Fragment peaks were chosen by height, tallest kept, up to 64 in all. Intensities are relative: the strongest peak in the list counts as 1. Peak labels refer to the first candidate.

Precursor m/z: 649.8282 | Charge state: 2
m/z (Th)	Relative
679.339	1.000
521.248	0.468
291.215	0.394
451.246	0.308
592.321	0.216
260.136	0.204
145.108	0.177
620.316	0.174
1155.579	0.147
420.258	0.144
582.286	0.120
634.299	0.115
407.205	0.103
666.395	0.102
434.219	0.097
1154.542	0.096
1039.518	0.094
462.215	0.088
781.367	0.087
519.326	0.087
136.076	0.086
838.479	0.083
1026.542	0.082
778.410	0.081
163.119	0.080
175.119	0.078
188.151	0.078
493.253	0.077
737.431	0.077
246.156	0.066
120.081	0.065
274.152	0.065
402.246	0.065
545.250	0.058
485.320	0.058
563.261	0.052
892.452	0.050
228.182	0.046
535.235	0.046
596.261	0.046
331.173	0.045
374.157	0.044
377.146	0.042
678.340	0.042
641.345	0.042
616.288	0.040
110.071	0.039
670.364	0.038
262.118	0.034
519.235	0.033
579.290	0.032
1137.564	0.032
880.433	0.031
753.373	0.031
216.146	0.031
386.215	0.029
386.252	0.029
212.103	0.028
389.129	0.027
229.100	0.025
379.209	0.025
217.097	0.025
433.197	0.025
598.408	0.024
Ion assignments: 291.22: y1 +K[iTRAQ4plex] | 451.25: y2 +C[Carbamidomethyl] | 582.29: y3 +M | 679.34: y4 +P | 778.41: y5 +V | 892.45: y6 +N | 1039.52: y7 +F | 260.14: b1 +[iTRAQ4plex]-N[Deamidated] | 407.21: b2 +F | 521.25: b3 +N | 620.32: b4 +V | 434.22: y2-NH3 | 379.21: a2 | 493.25: a3 | 592.32: a4 | 229.10: int. PM | 262.12: int. FN | 389.13: int. PMC[Carbamidomethyl] | 120.08: F immonium | 145.11: cleaved tag
Best candidate: [iTRAQ4plex]-N[Deamidated]FNVPMC[Carbamidomethyl]K[iTRAQ4plex] [0.99]
PTMs: an iTRAQ 4-plex tag on the N-terminus, deamidation on N1, carbamidomethylation on C7 and an iTRAQ 4-plex tag on K8; Formula: C51[13C]6H91N13[15N]2O15S2; Calculated monoisotopic mass: 1297.6402 Da; Precursor error: +1.2 ppm; Matched intensity: 59%; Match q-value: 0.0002; Neutral mass: 1297.642 Da; Stretches of unproven order: none

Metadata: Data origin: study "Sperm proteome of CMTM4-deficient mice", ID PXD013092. The sample material stems from Mus musculus. Conditions of this sample: material: sperm; itraq mix: Cmtm4 knockout and wild type. For digestion, trypsin was used. Instrument = Q Exactive.